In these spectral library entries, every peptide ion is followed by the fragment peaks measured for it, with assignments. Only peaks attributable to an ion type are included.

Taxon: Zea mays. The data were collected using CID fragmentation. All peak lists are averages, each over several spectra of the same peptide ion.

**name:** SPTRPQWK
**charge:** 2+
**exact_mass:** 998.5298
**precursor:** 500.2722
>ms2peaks
[316.159,113] y2-NH3
[333.188,189] y2
[414.237,50] a4
[427.218,52] b7++
[442.234,203] b4
[448.236,125] y7-NH3++
[456.746,402] y7++
[491.753,192] parent-NH3++
[541.271,28] y4-NH3
[558.293,209] y4
[639.347,299] a6
[667.342,999] b6
[714.393,146] y5
[766.385,87] int(PTRPQW)
[798.419,173] y6-NH3
[815.441,594] y6
[825.430,395] a7
[853.420,409] b7
[894.481,35] y7-H2O
[912.487,167] y7
Certainty: 99%

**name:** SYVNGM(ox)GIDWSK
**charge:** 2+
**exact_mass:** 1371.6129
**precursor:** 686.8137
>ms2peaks
[223.107,999] a2
[234.145,202] y2
[251.105,760] b2
[350.180,60] b3
[420.225,420] y3
[535.254,379] y4
[705.366,421] y6
[788.411,43] y7-CH4SO
[845.422,309] y8-CH4SO
[852.407,123] y7
[909.429,534] y8
[910.417,81] y8 M+1
[959.463,369] y9-CH4SO
[1006.445,63] y9-NH3
[1023.461,934] y9
[1058.534,142] y10-CH4SO
[1105.510,75] y10-NH3
[1122.537,257] y10
Certainty: 99%